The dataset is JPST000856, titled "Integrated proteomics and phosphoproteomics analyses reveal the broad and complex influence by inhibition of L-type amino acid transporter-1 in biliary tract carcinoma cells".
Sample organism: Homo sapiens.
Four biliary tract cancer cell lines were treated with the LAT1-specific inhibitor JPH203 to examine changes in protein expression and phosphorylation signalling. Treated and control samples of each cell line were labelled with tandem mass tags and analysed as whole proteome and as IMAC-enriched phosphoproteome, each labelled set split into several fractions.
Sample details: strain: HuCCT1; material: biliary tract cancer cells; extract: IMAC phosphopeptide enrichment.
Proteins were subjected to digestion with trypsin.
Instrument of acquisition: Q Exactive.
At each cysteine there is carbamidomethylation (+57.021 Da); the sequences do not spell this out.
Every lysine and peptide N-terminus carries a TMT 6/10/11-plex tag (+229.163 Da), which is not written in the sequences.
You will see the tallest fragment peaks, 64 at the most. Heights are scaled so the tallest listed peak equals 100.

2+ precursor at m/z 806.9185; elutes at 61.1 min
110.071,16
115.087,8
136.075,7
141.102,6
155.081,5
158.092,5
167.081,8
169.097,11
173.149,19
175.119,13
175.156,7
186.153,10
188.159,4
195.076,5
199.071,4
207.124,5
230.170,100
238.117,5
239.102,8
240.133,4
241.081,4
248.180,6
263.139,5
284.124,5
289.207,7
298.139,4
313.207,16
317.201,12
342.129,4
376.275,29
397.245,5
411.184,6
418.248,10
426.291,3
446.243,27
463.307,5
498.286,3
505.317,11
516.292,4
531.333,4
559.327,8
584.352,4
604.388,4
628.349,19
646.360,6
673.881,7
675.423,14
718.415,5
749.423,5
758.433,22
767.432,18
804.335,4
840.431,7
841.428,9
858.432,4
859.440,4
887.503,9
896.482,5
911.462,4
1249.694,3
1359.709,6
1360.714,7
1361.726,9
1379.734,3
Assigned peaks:
376.275	y1 +K
505.317	y2 +E
604.388	y3 +V
675.423	y4 +A
887.503	y6 +PD
317.201	b1 +S
446.243	b2 +E
559.327	b3 +L
628.349	b4-H3PO4
840.431	b6-H3PO4
911.462	b7-H3PO4
289.207	a1
418.248	a2
531.333	a3
284.124	PDA internal
230.170	tag ion
Likeliest peptide: SELS[Phospho]PDAVEK, firm, 99%
Modified residues: phosphorylation on S4 | Molecular formula: C61[13C]8H116N13[15N]2O26P | Calculated monoisotopic mass: 1611.8163 Da | Error: +3.8 ppm | Cleavages seen: 8 of 9 | Organism: Homo sapiens | Specificity: one end was not made by the enzyme | Order not shown by the fragments: P5-D6